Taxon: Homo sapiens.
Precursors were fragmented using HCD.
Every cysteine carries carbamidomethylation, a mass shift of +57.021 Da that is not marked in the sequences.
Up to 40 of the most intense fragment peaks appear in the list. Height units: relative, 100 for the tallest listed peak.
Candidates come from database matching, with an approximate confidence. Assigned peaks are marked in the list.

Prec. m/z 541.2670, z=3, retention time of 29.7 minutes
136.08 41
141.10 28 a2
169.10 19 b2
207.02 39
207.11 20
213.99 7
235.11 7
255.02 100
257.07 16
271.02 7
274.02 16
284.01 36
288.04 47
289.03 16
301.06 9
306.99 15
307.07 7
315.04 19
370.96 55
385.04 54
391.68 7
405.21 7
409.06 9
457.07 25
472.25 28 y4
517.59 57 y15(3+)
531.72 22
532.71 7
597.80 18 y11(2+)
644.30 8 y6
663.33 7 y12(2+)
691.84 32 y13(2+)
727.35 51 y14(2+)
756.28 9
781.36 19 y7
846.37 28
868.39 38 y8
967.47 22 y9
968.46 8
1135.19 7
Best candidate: APAGMQVVSHGDERPA
Conf.: 99%
Molecular formula: C67H108N22O23S
Monoisotopic mass: 1620.7678 Da
Matched intensity: 34%
Backbone bonds with an ion: 10 of 15
Species: Homo sapiens
Measured neutral mass: 1620.779 Da